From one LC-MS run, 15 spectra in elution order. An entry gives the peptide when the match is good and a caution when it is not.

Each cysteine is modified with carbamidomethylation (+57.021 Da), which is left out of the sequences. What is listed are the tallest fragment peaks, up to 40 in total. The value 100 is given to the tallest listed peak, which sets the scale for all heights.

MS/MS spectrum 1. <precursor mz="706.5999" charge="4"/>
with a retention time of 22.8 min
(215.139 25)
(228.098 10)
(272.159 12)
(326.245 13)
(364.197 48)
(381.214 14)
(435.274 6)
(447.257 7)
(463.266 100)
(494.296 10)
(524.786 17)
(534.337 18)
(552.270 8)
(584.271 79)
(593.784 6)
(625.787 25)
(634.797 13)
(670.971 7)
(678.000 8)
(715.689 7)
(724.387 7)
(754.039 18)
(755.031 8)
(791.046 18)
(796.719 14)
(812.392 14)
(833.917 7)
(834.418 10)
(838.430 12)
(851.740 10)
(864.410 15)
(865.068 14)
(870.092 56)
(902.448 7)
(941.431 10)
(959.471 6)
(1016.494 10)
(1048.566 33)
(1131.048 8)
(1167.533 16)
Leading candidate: TIGYQDINNHACTTGKPINQGGIHGR picked at isotope +1
P(correct): 0.98
Fragment assignments: 724.387 -> y7 | 838.430 -> y8 | 1048.566 -> y10 | 524.786 -> y10^2 | 833.917 -> y16^2 | 902.448 -> y17^2 | 959.471 -> y18^2 | 1016.494 -> y19^2 | 678.000 -> y19^3 | 715.689 -> y20^3 | 754.039 -> y21^3 | 796.719 -> y22^3 | 870.092 -> y24^3 | 215.139 -> b2 | 272.159 -> b3 | 864.410 -> b24^3 | 834.418 -> y16^2 13C

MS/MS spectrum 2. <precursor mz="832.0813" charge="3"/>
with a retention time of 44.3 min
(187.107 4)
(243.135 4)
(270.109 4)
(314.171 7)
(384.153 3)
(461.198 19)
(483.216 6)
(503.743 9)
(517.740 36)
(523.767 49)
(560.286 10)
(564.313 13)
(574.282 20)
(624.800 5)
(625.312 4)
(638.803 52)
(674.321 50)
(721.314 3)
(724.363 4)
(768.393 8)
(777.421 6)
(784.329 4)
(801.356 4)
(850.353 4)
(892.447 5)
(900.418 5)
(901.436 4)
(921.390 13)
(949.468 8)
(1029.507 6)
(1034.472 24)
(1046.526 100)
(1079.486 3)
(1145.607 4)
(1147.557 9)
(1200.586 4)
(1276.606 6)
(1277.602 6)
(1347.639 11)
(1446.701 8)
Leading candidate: SVEMHHEALIEAVPGDNVGFNVK picked at isotope +2
P(correct): 0.99
Fragment assignments: 564.313 -> y5 | 777.421 -> y7 | 892.447 -> y8 | 949.468 -> y9 | 1046.526 -> y10 | 523.767 -> y10^2 | 187.107 -> b2 | 721.314 -> b6 | 850.353 -> b7 | 921.390 -> b8 | 461.198 -> b8^2 | 1034.472 -> b9 | 517.740 -> b9^2 | 1147.557 -> b10 | 574.282 -> b10^2 | 1276.606 -> b11 | 638.803 -> b11^2 | 1347.639 -> b12 | 674.321 -> b12^2 | 1446.701 -> b13 | 1029.507 -> y10-17 | 243.135 -> int. IE | 270.109 -> int. PGD | 314.171 -> int. EAL | 384.153 -> int. PGDN | 483.216 -> int. PGDNV | 1277.602 -> b11 13C

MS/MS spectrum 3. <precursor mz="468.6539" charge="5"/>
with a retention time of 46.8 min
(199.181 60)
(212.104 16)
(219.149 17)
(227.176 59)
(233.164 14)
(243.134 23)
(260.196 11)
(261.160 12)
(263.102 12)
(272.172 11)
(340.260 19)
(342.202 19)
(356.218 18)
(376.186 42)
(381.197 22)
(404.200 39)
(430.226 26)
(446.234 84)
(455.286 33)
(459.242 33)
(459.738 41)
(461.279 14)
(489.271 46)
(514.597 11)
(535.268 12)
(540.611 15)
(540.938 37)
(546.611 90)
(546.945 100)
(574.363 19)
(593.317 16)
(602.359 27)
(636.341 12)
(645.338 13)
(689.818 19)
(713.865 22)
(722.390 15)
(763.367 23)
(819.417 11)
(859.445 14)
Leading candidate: IILDFVPNHTSNKHEWFIK picked at isotope +1
P(correct): 0.99
Fragment assignments: 260.196 -> y2 | 722.390 -> y5 | 859.445 -> y6 | 430.226 -> y6^2 | 645.338 -> y10^2 | 713.865 -> y11^2 | 819.417 -> y13^2 | 546.611 -> y13^3 | 227.176 -> b2 | 340.260 -> b3 | 455.286 -> b4 | 602.359 -> b5 | 199.181 -> a2 | 574.363 -> a5 | 342.202 -> int. ILD | 376.186 -> int. LDF | 489.271 -> int. ILDF | 546.945 -> y13^3 13C

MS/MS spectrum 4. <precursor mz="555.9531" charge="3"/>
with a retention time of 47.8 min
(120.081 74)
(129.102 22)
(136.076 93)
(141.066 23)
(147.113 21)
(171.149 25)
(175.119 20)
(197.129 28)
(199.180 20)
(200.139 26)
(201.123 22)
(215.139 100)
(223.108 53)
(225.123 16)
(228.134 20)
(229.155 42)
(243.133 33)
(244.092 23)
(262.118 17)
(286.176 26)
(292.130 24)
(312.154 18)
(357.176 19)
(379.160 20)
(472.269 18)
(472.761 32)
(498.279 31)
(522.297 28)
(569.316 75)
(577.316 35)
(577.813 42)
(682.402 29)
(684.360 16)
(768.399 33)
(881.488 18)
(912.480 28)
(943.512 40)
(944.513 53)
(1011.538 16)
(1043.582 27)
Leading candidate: ADINELEIALDHANK
P(correct): 0.60
Not ruled out: anything else (0.40)
Fragment assignments: 147.113 -> y1 | 768.399 -> y7 | 881.488 -> y8 | 129.102 -> y1-18

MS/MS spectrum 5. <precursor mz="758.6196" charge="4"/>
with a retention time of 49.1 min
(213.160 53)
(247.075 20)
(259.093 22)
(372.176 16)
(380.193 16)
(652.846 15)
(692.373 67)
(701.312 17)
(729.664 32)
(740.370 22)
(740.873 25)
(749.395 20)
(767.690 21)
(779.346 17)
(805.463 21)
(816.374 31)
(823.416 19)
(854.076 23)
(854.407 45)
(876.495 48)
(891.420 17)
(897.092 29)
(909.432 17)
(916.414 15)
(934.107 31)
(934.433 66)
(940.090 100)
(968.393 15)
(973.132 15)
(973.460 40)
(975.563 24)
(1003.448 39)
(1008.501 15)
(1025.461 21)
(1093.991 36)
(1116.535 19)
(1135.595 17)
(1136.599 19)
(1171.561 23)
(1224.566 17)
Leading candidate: LVEEIFIHEDQDKNGFISHDEFSGPK picked at isotope +1
P(correct): 0.90
Fragment assignments: 779.346 -> y7 | 916.414 -> y8 | 1003.448 -> y9 | 1116.535 -> y10 | 1025.461 -> y18^2 | 1093.991 -> y19^2 | 729.664 -> y19^3 | 816.374 -> y21^3 | 854.076 -> y22^3 | 897.092 -> y23^3 | 940.090 -> y24^3 | 973.132 -> y25^3 | 213.160 -> b2 | 372.176 -> int. EEI | 380.193 -> int. IHE | 854.407 -> y22^3 13C | 973.460 -> y25^3 13C

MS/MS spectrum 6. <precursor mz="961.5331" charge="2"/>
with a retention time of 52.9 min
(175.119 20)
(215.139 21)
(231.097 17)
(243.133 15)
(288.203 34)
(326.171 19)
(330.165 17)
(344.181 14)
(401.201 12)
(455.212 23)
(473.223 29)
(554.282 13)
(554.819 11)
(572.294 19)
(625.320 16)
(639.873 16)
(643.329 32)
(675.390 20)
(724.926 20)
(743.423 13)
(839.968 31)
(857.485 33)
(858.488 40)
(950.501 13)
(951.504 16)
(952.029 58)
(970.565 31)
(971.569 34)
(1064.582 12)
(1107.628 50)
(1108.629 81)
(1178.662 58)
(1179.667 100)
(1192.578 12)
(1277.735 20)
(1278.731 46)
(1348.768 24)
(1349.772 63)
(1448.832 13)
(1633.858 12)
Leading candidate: EITEVAVAHINAGVVELR picked at isotope +2
P(correct): 0.99
Fragment assignments: 175.119 -> y1 | 288.203 -> y2 | 857.485 -> y8 | 970.565 -> y9 | 1107.628 -> y10 | 1178.662 -> y11 | 1277.735 -> y12 | 1348.768 -> y13 | 243.133 -> b2 | 344.181 -> b3 | 473.223 -> b4 | 572.294 -> b5 | 643.329 -> b6 | 950.501 -> b9 | 326.171 -> b3-18 | 455.212 -> b4-18 | 554.282 -> b5-18 | 625.320 -> b6-18 | 215.139 -> a2 | 231.097 -> int. TE | 330.165 -> int. TEV | 401.201 -> int. TEVA | 858.488 -> y8 13C | 951.504 -> b9 13C | 971.569 -> y9 13C | 1108.629 -> y10 13C | 1179.667 -> y11 13C | 1278.731 -> y12 13C | 1349.772 -> y13 13C

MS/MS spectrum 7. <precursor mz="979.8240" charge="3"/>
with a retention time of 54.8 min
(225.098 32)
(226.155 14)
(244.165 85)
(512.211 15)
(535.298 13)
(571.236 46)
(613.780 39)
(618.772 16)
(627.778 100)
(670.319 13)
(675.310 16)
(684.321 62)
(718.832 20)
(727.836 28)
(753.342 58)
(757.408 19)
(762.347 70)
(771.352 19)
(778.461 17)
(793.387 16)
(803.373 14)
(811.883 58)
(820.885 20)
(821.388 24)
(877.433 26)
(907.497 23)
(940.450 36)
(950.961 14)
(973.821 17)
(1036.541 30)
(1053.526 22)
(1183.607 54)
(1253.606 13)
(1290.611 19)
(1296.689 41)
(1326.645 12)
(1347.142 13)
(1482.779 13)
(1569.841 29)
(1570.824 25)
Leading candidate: HSSAEYHTNNLLSSVLFEEGINHIPK picked at isotope +1
P(correct): 0.99
Fragment assignments: 244.165 -> y2 | 778.461 -> y7 | 907.497 -> y8 | 1036.541 -> y9 | 1183.607 -> y10 | 1296.689 -> y11 | 1482.779 -> y13 | 1569.841 -> y14 | 225.098 -> b2 | 512.211 -> b5 | 571.236 -> b10^2 | 627.778 -> b11^2 | 684.321 -> b12^2 | 727.836 -> b13^2 | 771.352 -> b14^2 | 820.885 -> b15^2 | 877.433 -> b16^2 | 950.961 -> b17^2 | 1290.611 -> b23^2 | 1347.142 -> b24^2 | 226.155 -> y2-18 | 618.772 -> b11-18^2 | 675.310 -> b12-18^2 | 718.832 -> b13-18^2 | 762.347 -> b14-18^2 | 811.883 -> b15-18^2 | 973.821 -> precursor-17^3 | 821.388 -> b15^2 13C

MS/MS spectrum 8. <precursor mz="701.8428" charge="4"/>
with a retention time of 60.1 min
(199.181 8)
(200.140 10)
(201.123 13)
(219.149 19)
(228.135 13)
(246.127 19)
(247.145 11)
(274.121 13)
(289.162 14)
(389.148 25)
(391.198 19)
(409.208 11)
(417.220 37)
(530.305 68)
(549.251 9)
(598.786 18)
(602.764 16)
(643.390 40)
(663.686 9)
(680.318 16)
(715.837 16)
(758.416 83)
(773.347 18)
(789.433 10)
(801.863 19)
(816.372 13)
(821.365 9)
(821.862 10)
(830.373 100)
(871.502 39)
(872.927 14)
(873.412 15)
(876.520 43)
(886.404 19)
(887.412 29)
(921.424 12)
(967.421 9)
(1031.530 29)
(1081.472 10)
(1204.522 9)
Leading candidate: FVSHMFHPNVYADGGICLDILQNR picked at isotope +1
P(correct): 0.99
Fragment assignments: 289.162 -> y2 | 417.220 -> y3 | 530.305 -> y4 | 643.390 -> y5 | 758.416 -> y6 | 871.502 -> y7 | 1031.530 -> y8 | 247.145 -> b2 | 886.404 -> b7 | 549.251 -> b9^2 | 598.786 -> b10^2 | 680.318 -> b11^2 | 715.837 -> b12^2 | 773.347 -> b13^2 | 801.863 -> b14^2 | 830.373 -> b15^2 | 821.365 -> b15-18^2 | 821.862 -> b15-17^2 | 219.149 -> a2 | 228.135 -> int. GGI | 246.127 -> int. IC-28 | 274.121 -> int. IC | 389.148 -> int. CLD | 887.412 -> b7 13C

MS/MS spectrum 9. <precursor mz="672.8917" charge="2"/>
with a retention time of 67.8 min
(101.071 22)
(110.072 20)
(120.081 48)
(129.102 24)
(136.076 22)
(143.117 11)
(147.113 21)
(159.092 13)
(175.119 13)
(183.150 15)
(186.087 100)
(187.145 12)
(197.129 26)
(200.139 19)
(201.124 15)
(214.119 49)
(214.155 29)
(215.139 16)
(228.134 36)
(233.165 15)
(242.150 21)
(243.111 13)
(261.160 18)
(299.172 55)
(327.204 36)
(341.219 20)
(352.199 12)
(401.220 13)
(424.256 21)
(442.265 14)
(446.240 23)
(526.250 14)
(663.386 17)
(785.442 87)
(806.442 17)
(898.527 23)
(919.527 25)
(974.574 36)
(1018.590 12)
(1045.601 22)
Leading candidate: no reliable match

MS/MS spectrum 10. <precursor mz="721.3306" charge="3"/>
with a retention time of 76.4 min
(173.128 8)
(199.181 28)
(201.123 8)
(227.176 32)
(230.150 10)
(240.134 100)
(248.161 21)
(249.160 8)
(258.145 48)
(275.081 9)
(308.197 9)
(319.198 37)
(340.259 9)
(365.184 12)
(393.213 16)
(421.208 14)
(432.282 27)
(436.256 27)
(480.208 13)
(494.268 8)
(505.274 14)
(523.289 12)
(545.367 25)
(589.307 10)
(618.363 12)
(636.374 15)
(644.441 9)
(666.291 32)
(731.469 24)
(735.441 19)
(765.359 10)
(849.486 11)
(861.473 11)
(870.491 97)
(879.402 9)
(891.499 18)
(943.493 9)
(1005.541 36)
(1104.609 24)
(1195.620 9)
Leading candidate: LLLAGYDDFNCNVWDSMK picked at isotope +1
P(correct): 0.90
Fragment assignments: 365.184 -> y3 | 480.208 -> y4 | 666.291 -> y5 | 765.359 -> y6 | 879.402 -> y7 | 227.176 -> b2 | 340.259 -> b3 | 199.181 -> a2

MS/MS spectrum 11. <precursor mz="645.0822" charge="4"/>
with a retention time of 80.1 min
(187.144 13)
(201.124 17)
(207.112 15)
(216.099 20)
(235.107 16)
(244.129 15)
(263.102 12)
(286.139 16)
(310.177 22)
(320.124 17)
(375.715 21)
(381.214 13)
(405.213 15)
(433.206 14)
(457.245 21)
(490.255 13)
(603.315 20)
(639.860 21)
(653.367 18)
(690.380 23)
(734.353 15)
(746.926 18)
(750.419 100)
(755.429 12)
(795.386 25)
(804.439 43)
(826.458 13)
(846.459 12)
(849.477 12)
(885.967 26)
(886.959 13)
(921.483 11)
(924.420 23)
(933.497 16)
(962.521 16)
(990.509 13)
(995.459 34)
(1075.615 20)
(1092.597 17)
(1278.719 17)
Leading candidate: FDGILGMAYDTISVDKVPPVFYK picked at isotope +2
P(correct): 0.90
Fragment assignments: 310.177 -> y2 | 457.245 -> y3 | 653.367 -> y5 | 750.419 -> y6 | 375.715 -> y6^2 | 849.477 -> y7 | 1092.597 -> y9 | 1278.719 -> y11 | 639.860 -> y11^2 | 746.926 -> y13^2 | 804.439 -> y14^2 | 885.967 -> y15^2 | 921.483 -> y16^2 | 263.102 -> b2 | 320.124 -> b3 | 433.206 -> b4 | 603.315 -> b6 | 734.353 -> b7 | 235.107 -> a2 | 405.213 -> a4 | 201.124 -> int. IS | 244.129 -> int. DK | 286.139 -> int. DGI

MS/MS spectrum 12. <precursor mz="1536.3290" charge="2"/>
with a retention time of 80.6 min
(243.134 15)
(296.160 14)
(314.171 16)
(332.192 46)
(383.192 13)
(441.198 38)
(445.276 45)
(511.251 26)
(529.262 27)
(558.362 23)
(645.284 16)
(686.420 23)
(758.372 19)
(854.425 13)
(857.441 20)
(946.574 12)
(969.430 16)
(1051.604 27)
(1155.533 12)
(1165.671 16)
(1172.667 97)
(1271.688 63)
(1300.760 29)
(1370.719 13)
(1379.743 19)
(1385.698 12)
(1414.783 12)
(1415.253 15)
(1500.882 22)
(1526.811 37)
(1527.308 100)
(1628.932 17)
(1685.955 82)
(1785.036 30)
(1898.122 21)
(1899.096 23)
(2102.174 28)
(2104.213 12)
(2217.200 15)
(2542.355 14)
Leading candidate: ELASQPDIDGFLVGGASLKPEFIQIINAK picked at isotope +1
P(correct): 0.99
Fragment assignments: 332.192 -> y3 | 445.276 -> y4 | 558.362 -> y5 | 686.420 -> y6 | 946.574 -> y8 | 1172.667 -> y10 | 1300.760 -> y11 | 1500.882 -> y13 | 1628.932 -> y15 | 1685.955 -> y16 | 1785.036 -> y17 | 1898.122 -> y18 | 1051.604 -> y20^2 | 2217.200 -> y21 | 1165.671 -> y22^2 | 1271.688 -> y24^2 | 243.134 -> b2 | 314.171 -> b3 | 529.262 -> b5 | 854.425 -> b8 | 1385.698 -> b13 | 1370.719 -> y26-17^2 | 296.160 -> b3-18 | 383.192 -> b4-18 | 511.251 -> b5-18 | 1155.533 -> b11-18 | 1526.811 -> precursor-18^2 | 1527.308 -> precursor-17^2 | 441.198 -> int. PDID | 645.284 -> int. PDIDGF

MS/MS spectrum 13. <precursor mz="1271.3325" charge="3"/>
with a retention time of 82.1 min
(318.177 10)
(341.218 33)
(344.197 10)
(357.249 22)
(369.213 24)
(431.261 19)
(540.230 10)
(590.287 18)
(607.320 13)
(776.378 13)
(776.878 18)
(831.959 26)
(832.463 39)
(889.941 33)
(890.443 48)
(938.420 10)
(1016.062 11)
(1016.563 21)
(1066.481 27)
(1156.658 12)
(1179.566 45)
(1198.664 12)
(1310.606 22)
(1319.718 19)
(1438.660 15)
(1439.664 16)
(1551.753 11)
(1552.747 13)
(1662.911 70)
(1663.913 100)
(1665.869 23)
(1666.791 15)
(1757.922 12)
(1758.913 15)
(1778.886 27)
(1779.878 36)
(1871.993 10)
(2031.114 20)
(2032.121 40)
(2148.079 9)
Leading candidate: HLDQLTDDQIMQLNLPTGIPFVYTLDDNLKPIK picked at isotope +3
P(correct): 0.70
Not ruled out: HLDQLTDDQIMQLN(+0.98)LPTGIPFVYTLDDNLKPIK picked at isotope +2 (0.15)
The extra dalton could be deamidation or an isotope peak.
Fragment assignments (first sequence): 357.249 -> y3 | 1156.658 -> y10 | 1319.718 -> y11 | 1662.911 -> y14 | 831.959 -> y14^2 | 2031.114 -> y18 | 1016.062 -> y18^2 | 607.320 -> b5 | 938.420 -> b8 | 1066.481 -> b9 | 1179.566 -> b10 | 590.287 -> b10^2 | 1310.606 -> b11 | 1438.660 -> b12 | 1551.753 -> b13 | 776.378 -> b13^2 | 1778.886 -> b15 | 889.941 -> b15^2 | 341.218 -> int. LNL | 344.197 -> int. PFV | 369.213 -> int. LPTG | 776.878 -> b13^2 13C | 832.463 -> y14^2 13C | 890.443 -> b15^2 13C | 1016.563 -> y18^2 13C | 1439.664 -> b12 13C | 1552.747 -> b13 13C | 1663.913 -> y14 13C | 1779.878 -> b15 13C | 2032.121 -> y18 13C

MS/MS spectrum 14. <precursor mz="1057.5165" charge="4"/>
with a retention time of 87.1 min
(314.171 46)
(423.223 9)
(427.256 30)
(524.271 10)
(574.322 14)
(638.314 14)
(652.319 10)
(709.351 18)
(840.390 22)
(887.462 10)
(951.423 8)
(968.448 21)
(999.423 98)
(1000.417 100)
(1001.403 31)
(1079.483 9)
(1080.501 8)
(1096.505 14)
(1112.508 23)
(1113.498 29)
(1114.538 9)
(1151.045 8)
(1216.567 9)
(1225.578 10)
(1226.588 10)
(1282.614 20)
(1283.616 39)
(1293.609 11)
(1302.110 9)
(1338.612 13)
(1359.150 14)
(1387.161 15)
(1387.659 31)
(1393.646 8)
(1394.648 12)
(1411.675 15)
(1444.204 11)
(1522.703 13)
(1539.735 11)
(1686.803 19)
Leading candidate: MVHNGIEYGDMQLIGEVYHLMTALGINQQQMANTFEK picked at isotope +3
P(correct): 0.70
Not ruled out: MVHN(+0.98)GIEYGDMQLIGEVYHLMTALGINQQQMANTFEK picked at isotope +2 (0.10); MVHNGIEYGDMQ(+0.98)LIGEVYHLMTALGINQQQMANTFEK picked at isotope +2 (0.05)
The extra dalton could be deamidation or an isotope peak.
Fragment assignments (first sequence): 423.223 -> y3 | 524.271 -> y4 | 638.314 -> y5 | 709.351 -> y6 | 840.390 -> y7 | 968.448 -> y8 | 1096.505 -> y9 | 1338.612 -> y11 | 1283.616 -> y22^2 | 652.319 -> b6 | 1302.110 -> b23^2 | 1387.161 -> b25^2 | 951.423 -> y8-17 | 1079.483 -> y9-17 | 1387.659 -> b25^2 13C

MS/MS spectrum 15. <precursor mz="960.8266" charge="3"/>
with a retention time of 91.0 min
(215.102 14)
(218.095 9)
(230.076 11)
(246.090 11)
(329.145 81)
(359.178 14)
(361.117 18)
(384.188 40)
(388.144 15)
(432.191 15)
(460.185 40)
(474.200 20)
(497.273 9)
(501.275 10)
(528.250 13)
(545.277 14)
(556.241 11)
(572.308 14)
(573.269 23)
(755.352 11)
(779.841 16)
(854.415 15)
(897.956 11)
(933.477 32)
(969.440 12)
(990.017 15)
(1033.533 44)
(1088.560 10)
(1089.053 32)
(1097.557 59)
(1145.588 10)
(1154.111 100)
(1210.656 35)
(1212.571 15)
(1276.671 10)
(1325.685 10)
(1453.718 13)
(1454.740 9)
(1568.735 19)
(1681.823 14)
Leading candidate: VDNMIIQSIALLDQLDKDVNTFSMR picked at isotope +1
P(correct): 0.99
Fragment assignments: 755.352 -> y6 | 854.415 -> y7 | 969.440 -> y8 | 1212.571 -> y10 | 1453.718 -> y12 | 1568.735 -> y13 | 1681.823 -> y14 | 897.956 -> y15^2 | 933.477 -> y16^2 | 990.017 -> y17^2 | 1033.533 -> y18^2 | 1154.111 -> y20^2 | 1210.656 -> y21^2 | 215.102 -> b2 | 329.145 -> b3 | 460.185 -> b4 | 573.269 -> b5 | 1088.560 -> y19-18^2 | 1089.053 -> y19-17^2 | 1145.588 -> y20-17^2 | 556.241 -> b5-17 | 432.191 -> a4 | 545.277 -> a5 | 218.095 -> int. NM-28 | 230.076 -> int. DN | 246.090 -> int. NM | 361.117 -> int. DNM | 474.200 -> int. DNMI

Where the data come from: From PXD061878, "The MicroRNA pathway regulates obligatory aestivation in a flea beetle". In terms of species, the sample is from Psylliodes chrysocephalus. Conditions of this sample: material: whole body, adult females (pool of 4). Protein cleavage by trypsin. Fragment spectra were generated by HCD and measured on Q Exactive.